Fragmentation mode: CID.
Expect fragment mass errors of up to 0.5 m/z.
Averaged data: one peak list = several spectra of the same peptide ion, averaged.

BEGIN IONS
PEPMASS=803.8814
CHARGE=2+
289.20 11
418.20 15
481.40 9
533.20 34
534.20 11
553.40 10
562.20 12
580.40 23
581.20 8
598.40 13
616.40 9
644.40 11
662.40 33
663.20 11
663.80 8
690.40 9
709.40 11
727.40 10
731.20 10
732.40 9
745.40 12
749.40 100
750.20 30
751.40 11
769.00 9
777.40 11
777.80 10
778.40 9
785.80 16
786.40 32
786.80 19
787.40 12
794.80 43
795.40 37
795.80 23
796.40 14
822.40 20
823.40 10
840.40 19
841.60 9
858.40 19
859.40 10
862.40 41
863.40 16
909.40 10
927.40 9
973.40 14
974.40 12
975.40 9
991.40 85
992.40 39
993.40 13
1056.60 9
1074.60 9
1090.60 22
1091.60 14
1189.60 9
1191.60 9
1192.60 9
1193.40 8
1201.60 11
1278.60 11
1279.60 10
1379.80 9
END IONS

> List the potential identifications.
AGVTSTVELSEDENR
Certainty: almost certain, 99%
Lower-ranked matches: none found

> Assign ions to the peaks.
{"749.40": "y6", "991.40": "y8", "794.80": "precursor-H2O++", "862.40": "y7", "992.40": "y8 M+1", "533.20": "y4", "662.40": "y5", "1090.60": "y9", "858.40": "b9", "840.40": "b9-H2O", "863.40": "y7 M+1", "418.20": "y3", "1091.60": "y9 M+1", "973.40": "y8-H2O", "598.40": "b7-H2O", "745.40": "b8", "1278.60": "y11", "534.20": "y4 M+1", "289.20": "y2", "1279.60": "y11 M+1", "859.40": "b9 M+1", "727.40": "b8-H2O", "841.60": "b9-H2O M+1", "927.40": "b10-H2O", "690.40": "y12++", "1189.60": "b12", "1191.60": "y10", "1074.60": "b11", "1056.60": "b11-H2O", "616.40": "b7"}

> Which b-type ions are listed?
b7, b8, b9, b11 and b12.

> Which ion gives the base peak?
Peak at m/z 749.40, assigned y6: the last 6 residues (SEDENR), charge 1+.

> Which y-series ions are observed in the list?
y2, y3, y4, y5, y6, y7, y8, y9, y10, y11 and y12.

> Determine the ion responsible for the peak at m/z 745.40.
Identity of m/z 745.40: b8 - the first 8 residues (AGVTSTVE), charge 1+.